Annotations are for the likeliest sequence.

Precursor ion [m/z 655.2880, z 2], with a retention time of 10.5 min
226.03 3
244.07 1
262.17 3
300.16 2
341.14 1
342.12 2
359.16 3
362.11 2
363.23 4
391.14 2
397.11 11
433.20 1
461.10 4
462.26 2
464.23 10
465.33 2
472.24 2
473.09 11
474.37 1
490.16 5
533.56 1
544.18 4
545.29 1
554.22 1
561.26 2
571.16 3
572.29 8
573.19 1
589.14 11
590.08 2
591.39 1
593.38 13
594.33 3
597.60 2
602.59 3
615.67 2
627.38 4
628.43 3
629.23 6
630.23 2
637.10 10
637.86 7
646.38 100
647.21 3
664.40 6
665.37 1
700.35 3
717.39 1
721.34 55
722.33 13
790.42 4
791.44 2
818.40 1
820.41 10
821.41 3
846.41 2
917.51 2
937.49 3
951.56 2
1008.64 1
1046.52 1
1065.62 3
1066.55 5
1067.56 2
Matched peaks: 226.03 -> b2-H2O; 262.17 -> y2; 359.16 -> b3; 363.23 -> y3; 464.23 -> y4; 465.33 -> y4 isotope; 472.24 -> b4-H2O; 473.09 -> b4-NH3; 490.16 -> b4; 571.16 -> b5-H2O; 572.29 -> b5-NH3; 573.19 -> b5-NH3 isotope; 589.14 -> b5; 590.08 -> b5 isotope; 593.38 -> y5; 594.33 -> y5 isotope; 629.23 -> b6-NH3; 630.23 -> b6-NH3 isotope; 646.38 -> precursor-H2O(2+); 664.40 -> y6; 665.37 -> y6 isotope; 700.35 -> b7-NH3; 721.34 -> y7; 722.33 -> y7 isotope; 820.41 -> y8; 821.41 -> y8 isotope; 846.41 -> b8; 1066.55 -> y10; 1067.56 -> y10 isotope
Top candidate: QDDMVGAETTSR
P(correct): 99%
Formula: C50H84N16O23S
Matched intensity: 75%
Cleavages seen: 9 of 11
Source protein: SAM-dependent MTase RsmB/NOP-type domain-containing protein (Tb11.01.8230, Q381D3)
Location: 269-280
Taxon: Trypanosoma brucei
Stretches of unproven order: Q1-D2, S11-R12

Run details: The sample under study is from Trypanosoma brucei brucei TREU927. Sample conditions: strain: TREU927; material: affinity-purified mitoribosomal small subunit assembly intermediate. Enzyme: trypsin. MS instrument: LTQ Orbitrap Elite. Low-resolution MS/MS; allow 0.5 m/z on fragment masses.